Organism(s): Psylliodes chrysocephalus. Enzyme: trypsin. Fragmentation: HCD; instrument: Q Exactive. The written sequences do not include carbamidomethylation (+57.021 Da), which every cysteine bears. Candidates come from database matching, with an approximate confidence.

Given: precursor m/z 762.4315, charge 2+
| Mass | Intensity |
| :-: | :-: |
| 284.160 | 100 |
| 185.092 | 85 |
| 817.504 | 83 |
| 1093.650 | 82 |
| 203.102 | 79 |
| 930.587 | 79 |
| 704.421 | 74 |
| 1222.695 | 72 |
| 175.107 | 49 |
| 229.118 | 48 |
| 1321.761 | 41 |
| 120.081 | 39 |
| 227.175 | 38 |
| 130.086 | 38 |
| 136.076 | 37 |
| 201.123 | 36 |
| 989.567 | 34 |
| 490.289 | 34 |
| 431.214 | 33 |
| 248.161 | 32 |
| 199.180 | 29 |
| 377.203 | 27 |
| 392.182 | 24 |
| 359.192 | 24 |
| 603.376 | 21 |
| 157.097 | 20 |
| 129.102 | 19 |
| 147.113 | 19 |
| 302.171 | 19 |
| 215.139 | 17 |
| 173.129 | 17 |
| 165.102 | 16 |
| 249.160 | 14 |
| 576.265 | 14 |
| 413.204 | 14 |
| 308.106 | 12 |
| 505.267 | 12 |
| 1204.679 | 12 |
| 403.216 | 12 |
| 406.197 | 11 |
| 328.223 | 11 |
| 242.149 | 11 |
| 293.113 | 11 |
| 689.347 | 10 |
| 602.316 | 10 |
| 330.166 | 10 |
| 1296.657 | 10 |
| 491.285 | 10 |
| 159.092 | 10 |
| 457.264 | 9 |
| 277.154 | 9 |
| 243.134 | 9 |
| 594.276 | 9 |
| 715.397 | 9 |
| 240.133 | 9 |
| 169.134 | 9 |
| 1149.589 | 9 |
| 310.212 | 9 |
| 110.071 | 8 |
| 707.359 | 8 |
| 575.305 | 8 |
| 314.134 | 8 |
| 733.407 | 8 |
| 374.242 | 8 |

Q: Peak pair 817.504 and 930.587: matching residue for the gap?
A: The residue matching the gap of 113.083 is leucine or isoleucine (L/I), residue mass 113.084.

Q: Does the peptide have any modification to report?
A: No reportable modification.

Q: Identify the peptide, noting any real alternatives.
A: TTVEYLITLLETK (very high)

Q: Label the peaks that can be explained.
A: y1-18 (129.102), y1-17 (130.086), imm Y (136.076), y1 (147.113), int. TV-28 (173.129), a2 (175.107), b2-18 (185.092), int. LI-28 (199.180), int. TV (201.123), b2 (203.102), int. IT (215.139), int. LI (227.175), int. VE (229.118), int. LE (243.134), y2 (248.161), int. YL-28 (249.160), int. YL (277.154), b3-18 (284.160), int. EY (293.113), b3 (302.171), int. LIT-18 (310.212), int. LIT (328.223), int. TVE (330.166), y3-18 (359.192), y3 (377.203), int. VEY (392.182), a4 (403.216), int. EYL (406.197), b4-18 (413.204), b4 (431.214), int. TLLE (457.264), y4 (490.289), int. YLIT (491.285), int. VEYL (505.267), b5-18 (576.265), b5 (594.276), y5 (603.376), b6-18 (689.347), y6 (704.421), b6 (707.359), y7 (817.504), y8 (930.587), y9 (1093.650), y10-18 (1204.679), y10 (1222.695), y11 (1321.761)

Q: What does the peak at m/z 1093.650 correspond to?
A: The peak at m/z 1093.650 comes from y9, that is, the last 9 residues (YLITLLETK), charge 1+.

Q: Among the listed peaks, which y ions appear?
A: y1, y2, y3, y4, y5, y6, y7, y8, y9, y10 and y11.

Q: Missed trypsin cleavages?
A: There are none.